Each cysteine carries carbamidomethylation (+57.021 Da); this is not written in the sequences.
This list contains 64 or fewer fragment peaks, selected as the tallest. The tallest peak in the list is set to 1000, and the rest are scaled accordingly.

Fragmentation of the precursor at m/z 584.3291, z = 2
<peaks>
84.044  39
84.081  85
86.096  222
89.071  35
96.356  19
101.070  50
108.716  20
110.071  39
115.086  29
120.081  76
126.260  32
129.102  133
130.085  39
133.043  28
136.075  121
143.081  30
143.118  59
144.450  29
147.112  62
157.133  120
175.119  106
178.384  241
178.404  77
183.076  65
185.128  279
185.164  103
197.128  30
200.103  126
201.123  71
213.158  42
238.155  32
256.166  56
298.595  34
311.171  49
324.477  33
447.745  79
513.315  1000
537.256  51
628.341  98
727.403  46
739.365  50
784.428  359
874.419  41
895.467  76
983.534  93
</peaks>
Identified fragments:
175.119 y1+ +R
513.315 y5+
628.341 y6+ +D
727.403 y7+ +V
784.428 y8+ +G
983.534 y10+ +AQ
185.128 b2+ +LA
256.166 b3+ +A
895.467 y9-NH3+
447.745 y9-H2O++
238.155 b3-H2O+
157.133 a2+
115.086 internal AA-CO
143.081 internal AA
200.103 internal AQ
84.044 immonium Q-NH3
86.096 immonium L/I
101.070 immonium Q
Candidate sequences: {"LAAQGVDPGLAR": "high, 99%"}
Formula: C50H86N16O16
Calculated monoisotopic mass: 1166.6408 Da
Precursor error: +2.5 ppm
Intensity explained: 63%
Bond coverage: 7 of 11
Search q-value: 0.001
Protein: Thymidine phosphorylase (TYMP, P19971)
Protein's organism: Homo sapiens
Precursor neutral mass: 1166.644 Da
Termini: one end was not made by the enzyme

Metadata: This one is from Homo sapiens. Paired proteomic study of facial skin from professional drivers, whose one side of the face receives more sun through the vehicle window than the other. Each participant gave one sample from each side of the face; this dataset is the validation cohort of seven bus drivers, compared to an earlier cohort measured on another instrument. Recorded for this sample: material: facial skin (microdermabrasion sample). Proteins were cut into peptides with trypsin. Mass spectrometer: Orbitrap Fusion Lumos. Fragmentation method: HCD.